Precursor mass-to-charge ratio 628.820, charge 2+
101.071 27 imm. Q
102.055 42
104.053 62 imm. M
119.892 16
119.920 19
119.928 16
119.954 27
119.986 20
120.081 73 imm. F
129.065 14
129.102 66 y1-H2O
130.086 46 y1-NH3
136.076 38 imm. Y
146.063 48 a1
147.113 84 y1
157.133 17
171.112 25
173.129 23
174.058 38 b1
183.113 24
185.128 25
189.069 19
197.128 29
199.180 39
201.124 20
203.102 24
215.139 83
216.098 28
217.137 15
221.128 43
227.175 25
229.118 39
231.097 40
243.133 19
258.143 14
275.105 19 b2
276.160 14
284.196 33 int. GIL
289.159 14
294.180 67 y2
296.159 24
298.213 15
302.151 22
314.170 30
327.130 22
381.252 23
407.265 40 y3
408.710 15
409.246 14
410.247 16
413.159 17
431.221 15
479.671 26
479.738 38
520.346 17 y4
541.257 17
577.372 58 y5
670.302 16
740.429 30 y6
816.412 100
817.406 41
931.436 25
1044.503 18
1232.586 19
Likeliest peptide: (+42.01)-MTNQYGILFK (confidence 99%)
Molecular formula: C58H89N13O16S | Monoisotopic mass: 1255.6271 Da | Share of listed intensity explained: 37% | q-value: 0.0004 | Organism: Homo sapiens | Neutral mass: 1255.625 Da | Stretches of unproven order: N3-Q4

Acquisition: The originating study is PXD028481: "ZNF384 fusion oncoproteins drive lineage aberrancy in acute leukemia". Organism of origin: Homo sapiens. Recorded for this sample: extract: RIME chromatin immunoprecipitation. Peptides were generated by digestion with trypsin. Peptides were fragmented with HCD and the spectra were recorded on Q Exactive.